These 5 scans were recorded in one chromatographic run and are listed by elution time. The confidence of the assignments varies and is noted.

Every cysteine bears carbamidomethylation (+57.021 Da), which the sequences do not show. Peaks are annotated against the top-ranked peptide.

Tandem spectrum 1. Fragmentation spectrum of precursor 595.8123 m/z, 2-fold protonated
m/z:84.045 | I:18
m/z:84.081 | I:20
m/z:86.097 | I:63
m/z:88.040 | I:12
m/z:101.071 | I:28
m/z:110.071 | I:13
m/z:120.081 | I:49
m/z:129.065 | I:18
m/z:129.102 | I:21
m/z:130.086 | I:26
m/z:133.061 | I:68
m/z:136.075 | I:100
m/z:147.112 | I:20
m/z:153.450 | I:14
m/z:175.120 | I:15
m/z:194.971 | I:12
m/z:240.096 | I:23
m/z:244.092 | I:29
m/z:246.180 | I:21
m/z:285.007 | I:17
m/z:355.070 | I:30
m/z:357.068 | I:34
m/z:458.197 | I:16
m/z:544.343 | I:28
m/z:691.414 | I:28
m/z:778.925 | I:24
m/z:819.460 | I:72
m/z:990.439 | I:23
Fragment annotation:
819.460	y7
120.081	F immonium
244.092	b2
691.414	y6
101.071	Q immonium
544.343	y5
130.086	y1-NH3
246.180	y2
129.102	y1-H2O
84.081	K-NH3 immonium
147.112	y1
84.045	Q-NH3 immonium
88.040	a1
Best candidate: DQQQFAQVVK
Certainty: probable
PTMs: none | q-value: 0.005 | Source protein: UBC core domain-containing protein (GSPATT00025354001, A0EBF3) | Precursor neutral mass: 1189.610 Da

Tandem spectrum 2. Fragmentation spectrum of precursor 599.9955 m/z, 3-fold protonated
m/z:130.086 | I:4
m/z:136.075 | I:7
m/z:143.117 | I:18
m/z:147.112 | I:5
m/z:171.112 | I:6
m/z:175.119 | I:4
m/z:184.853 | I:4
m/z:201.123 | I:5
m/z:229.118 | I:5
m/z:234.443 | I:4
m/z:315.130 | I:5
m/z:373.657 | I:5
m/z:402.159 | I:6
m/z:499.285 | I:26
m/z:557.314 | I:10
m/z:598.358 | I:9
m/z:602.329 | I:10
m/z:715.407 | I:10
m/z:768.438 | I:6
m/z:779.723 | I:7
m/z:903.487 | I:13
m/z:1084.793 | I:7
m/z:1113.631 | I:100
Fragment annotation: no ion series assigned
Best candidate: unidentified
Precursor neutral mass: 1796.965 Da

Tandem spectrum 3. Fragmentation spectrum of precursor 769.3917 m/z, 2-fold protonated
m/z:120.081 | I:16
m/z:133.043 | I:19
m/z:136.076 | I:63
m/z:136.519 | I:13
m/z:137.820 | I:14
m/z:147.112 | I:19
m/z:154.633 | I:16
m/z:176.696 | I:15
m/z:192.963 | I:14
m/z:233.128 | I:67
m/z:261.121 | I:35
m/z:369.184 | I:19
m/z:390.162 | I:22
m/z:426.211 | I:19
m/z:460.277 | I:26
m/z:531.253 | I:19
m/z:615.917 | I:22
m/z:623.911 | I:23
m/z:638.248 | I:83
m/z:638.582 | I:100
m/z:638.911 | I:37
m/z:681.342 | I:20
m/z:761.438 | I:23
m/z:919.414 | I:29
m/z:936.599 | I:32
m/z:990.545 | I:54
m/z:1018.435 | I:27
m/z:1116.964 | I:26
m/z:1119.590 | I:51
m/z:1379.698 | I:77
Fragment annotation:
1379.698	y12
136.076	Y immonium
990.545	y9
1119.590	y10
460.277	y4
761.438	y7
390.162	int PYE
681.342	y12-H2O 2+
147.112	y1
Best candidate: GTPYETQSLTDVVK
Certainty: probable
PTMs: none | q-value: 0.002 | Source protein: Superoxide dismutase (GSPATT00035687001, A0C6Z1) | Precursor neutral mass: 1536.769 Da

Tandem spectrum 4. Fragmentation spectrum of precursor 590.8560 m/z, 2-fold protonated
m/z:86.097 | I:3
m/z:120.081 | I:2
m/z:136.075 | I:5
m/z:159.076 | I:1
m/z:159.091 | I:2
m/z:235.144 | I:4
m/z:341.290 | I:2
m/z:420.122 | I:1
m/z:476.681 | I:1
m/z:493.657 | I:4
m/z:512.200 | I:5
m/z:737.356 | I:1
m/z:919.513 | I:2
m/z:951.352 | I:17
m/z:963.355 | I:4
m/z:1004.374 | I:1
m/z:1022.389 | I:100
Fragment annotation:
86.097	L/I immonium
Best candidate: VVADLGIQPLR
Certainty: unlikely
Precursor neutral mass: 1179.697 Da

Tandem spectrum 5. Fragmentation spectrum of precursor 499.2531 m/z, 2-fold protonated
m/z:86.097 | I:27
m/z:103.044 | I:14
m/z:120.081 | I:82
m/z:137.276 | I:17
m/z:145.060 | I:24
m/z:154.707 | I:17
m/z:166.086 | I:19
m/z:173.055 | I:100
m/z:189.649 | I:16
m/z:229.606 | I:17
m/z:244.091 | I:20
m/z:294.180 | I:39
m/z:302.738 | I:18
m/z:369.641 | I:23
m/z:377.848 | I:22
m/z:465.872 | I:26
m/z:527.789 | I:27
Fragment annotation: no ion series assigned
Best candidate: unknown
Precursor neutral mass: 996.492 Da

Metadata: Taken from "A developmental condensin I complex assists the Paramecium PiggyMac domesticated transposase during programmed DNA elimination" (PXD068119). The sample derives from Paramecium tetraurelia. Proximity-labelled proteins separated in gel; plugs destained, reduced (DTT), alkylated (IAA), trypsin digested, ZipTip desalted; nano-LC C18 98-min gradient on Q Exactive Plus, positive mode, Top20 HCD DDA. The protease used was trypsin.